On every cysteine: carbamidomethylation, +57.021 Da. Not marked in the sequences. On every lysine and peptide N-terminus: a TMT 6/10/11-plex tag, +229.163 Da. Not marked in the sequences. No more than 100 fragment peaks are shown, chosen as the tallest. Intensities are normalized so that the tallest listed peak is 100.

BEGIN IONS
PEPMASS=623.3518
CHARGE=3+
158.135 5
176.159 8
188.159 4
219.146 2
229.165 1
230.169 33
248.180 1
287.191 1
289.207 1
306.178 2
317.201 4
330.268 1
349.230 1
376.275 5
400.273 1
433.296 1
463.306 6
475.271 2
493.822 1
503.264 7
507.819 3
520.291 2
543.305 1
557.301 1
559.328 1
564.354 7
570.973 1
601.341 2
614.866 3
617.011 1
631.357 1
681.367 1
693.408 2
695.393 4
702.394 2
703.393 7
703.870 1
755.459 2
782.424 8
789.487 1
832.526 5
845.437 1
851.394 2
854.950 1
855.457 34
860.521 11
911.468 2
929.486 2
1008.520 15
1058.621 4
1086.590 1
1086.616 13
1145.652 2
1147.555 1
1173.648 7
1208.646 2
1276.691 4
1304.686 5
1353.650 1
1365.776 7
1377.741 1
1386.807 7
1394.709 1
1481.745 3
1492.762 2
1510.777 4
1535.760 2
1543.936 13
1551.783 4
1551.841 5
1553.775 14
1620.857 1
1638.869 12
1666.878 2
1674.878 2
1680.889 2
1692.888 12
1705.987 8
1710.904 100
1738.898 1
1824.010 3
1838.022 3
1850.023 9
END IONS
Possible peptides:
1. SGEKPESMTSK: high
Theoretical neutral mass: 1867.0329 Da
Mass error: +0.3 ppm
Share of listed intensity explained: 33%
Bond coverage: 9 of 10
Source protein: Minor histocompatibility antigen H13 (NEMVEDRAFT_v1g228311, A7RM71)
Protein positions: 67-77
Protein's organism: Nematostella vectensis
Peak identities:
376.275,y1 +K
463.306,y2 +S
564.354,y3 +T
695.393,y4 +M
782.424,y5 +S
911.468,y6 +E
1008.520,y7 +P
1365.776,y8 +K
1551.841,y10 +GE
317.201,b1 +S
503.264,b3 +GE
860.521,b4 +K
1086.616,b6 +PE
1173.648,b7 +S
1304.686,b8 +M
1492.762,b10 +TS
289.207,a1
475.271,a3
832.526,a4
1058.621,a6
1145.652,a7
1276.691,a8
230.169,tag ion

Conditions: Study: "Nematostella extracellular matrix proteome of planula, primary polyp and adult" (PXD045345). Origin (species): Nematostella vectensis. Conditions of this sample: material: decellularized mesoglea (extracellular matrix). Cleavage enzyme: trypsin. Source instrument: Q Exactive.